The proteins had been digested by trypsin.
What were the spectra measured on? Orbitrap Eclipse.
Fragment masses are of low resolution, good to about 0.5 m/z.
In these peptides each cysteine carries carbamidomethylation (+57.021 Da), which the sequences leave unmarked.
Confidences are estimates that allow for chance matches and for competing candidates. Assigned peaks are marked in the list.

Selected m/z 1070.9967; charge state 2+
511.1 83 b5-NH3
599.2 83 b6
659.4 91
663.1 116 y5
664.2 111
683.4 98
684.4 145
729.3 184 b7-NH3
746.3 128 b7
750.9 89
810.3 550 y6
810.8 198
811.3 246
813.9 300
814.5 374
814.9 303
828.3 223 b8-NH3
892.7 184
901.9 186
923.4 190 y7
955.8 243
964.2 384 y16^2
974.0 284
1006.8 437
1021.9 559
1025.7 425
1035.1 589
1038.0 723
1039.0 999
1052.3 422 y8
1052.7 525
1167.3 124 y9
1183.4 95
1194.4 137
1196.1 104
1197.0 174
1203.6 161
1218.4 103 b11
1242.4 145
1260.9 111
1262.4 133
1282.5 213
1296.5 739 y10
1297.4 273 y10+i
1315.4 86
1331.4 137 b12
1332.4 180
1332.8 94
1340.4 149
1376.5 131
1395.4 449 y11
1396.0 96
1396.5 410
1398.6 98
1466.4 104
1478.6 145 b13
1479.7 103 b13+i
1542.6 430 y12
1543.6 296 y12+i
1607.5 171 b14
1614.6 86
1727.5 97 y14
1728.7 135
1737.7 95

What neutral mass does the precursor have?
Applying (m/z − 1.00728) × 2 yields 2139.979 Da.

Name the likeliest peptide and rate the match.
NVAENAFVEDELFEQQMK
Probability: 0.99

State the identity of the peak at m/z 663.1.
m/z 663.1 is labelled y5, which refers to the last 5 residues (EQQMK), charge 1+.

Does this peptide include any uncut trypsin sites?
None.